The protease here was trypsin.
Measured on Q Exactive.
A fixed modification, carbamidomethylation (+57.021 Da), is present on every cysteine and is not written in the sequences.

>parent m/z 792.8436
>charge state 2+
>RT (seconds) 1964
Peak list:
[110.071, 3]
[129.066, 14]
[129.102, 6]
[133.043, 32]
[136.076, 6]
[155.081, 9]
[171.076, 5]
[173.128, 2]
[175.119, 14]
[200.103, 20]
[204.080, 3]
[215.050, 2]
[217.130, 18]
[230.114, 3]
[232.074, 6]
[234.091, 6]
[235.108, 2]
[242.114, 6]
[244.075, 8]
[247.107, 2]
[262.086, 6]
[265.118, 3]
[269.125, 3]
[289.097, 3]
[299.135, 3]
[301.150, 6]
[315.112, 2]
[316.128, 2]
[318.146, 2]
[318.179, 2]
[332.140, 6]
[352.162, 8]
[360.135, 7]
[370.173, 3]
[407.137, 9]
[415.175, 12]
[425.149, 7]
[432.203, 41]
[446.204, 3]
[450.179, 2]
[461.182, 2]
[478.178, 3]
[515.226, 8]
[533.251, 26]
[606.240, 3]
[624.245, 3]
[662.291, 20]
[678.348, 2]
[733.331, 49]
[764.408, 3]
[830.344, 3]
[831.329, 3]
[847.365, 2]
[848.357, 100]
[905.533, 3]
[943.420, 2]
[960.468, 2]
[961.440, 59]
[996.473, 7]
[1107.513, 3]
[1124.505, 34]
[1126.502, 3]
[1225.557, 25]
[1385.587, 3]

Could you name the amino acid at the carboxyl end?
That is arginine (R).

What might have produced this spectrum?
1) GAACTYLN[Deamidated]AETPCR (confidence 99%)

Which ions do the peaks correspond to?
129.066 is b(2); 133.043 is Imm-C(cam); 136.076 is Imm-Y; 175.119 is y(1); 200.103 is b(3); 204.080 is int. AC-28; 232.074 is int. AC; 234.091 is int. CT-28; 244.075 is int. CT-18; 247.107 is int. TY-18; 262.086 is int. CT; 265.118 is int. TY; 332.140 is a(4); 360.135 is b(4); 407.137 is int. CTY-18; 415.175 is y(3)-17; 425.149 is int. CTY; 432.203 is y(3); 461.182 is b(5); 533.251 is y(4); 606.240 is b(6)-18; 624.245 is b(6); 662.291 is y(5); 733.331 is y(6); 830.344 is y(7)-18; 831.329 is y(7)-17; 848.357 is y(7); 961.440 is y(8); 1124.505 is y(9); 1225.557 is y(10); 1385.587 is y(11)

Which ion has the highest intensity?
m/z 848.357, ion y(7), the last 7 residues (NAETPCR), charge 1+.

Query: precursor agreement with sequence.
Referenced to the computed m/z of 792.8427, the error is +1.1 ppm.

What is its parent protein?
Lipoprotein (MXAN_5297, Q1D1M5), residues 220 to 233.